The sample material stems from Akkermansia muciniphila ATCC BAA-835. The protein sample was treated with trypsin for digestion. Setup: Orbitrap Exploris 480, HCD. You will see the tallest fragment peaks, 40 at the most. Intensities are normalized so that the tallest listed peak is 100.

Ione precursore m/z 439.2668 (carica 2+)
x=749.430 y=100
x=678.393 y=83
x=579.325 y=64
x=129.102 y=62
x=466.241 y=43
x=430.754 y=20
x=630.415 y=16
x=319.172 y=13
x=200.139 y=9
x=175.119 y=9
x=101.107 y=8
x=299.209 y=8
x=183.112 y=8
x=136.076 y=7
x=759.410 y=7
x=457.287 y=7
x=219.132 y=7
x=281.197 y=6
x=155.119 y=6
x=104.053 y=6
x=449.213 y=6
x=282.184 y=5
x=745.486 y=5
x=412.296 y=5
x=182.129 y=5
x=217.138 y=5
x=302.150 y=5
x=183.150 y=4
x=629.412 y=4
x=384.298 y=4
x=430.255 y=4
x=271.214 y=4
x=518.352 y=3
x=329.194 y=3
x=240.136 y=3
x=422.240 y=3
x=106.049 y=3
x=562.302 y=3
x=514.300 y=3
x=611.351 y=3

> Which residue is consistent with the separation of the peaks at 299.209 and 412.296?
Delta = 113.087; match: leucine or isoleucine (L/I) (residue mass 113.084).

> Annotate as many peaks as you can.
175.119 (y1 +R) | 319.172 (y3 +GS) | 466.241 (y4 +F) | 579.325 (y5 +L) | 678.393 (y6 +V) | 749.430 (y7 +A) | 200.139 (b2 +KA) | 299.209 (b3 +V) | 412.296 (b4 +L) | 302.150 (y3-17) | 449.213 (y4-17) | 562.302 (y5-17) | 182.129 (b2-18) | 183.112 (b2-17) | 281.197 (b3-18) | 282.184 (b3-17) | 101.107 (a1) | 271.214 (a3) | 384.298 (a4) | 430.754 (p-17^2)

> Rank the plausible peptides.
* KAVLFGSR | confident

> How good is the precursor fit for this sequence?
The error is +1.0 ppm relative to the theoretical m/z of 439.2663.